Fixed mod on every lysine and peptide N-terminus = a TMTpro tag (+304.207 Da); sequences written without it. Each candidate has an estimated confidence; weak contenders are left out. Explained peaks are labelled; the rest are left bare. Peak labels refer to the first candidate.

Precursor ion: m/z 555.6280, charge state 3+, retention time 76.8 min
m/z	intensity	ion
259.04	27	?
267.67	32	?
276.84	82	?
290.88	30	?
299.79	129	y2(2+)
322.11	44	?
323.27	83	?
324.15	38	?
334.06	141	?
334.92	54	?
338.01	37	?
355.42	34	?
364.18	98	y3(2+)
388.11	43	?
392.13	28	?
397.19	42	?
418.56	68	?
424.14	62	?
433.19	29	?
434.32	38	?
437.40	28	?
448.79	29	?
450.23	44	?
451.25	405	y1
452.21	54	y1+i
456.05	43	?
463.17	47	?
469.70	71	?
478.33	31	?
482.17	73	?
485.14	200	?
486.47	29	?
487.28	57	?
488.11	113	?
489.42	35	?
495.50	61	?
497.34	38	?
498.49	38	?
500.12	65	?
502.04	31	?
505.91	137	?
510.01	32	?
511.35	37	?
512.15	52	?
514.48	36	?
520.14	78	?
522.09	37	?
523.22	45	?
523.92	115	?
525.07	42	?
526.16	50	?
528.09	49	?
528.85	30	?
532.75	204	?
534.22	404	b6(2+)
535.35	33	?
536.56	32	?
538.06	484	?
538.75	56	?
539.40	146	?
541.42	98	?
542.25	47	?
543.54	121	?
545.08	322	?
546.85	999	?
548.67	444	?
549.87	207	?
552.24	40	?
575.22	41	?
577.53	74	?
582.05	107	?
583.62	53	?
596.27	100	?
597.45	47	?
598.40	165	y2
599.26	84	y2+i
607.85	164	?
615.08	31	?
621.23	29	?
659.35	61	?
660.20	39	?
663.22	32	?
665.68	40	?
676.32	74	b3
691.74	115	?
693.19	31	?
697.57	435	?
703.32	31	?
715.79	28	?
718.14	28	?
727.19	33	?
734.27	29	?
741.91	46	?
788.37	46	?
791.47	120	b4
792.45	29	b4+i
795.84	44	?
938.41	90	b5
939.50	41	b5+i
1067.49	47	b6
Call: ELEDFEM[+15.9949]K [99%]
Mods: oxidation on M7
Molecular formula: C61[13C]14H119N11[15N]4O24S
Theoretical neutral mass: 1663.8624 Da
Matched intensity: 19%
Cleavages seen: 5 of 7
Protein match: ATP-binding cassette sub-family F member 2 (Abcf2, Q99LE6)
Location: 64-71
Measured neutral mass: 1663.862 Da
Order not shown by the fragments: E1-E3

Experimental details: The origin of the sample is Mus musculus. The sample: strain: E14 embryonic stem cells, DPY30-mAID; material: cells; extract: immunoprecipitate; mixed conditions: vehicle (DMSO) 0 h and auxin 8 h; anti-RNA polymerase II and IgG control pull-downs. Proteolysis was carried out with trypsin. MS instrument: Orbitrap Fusion Lumos | fragmentation: CID. Fragment tolerance: 0.5 m/z.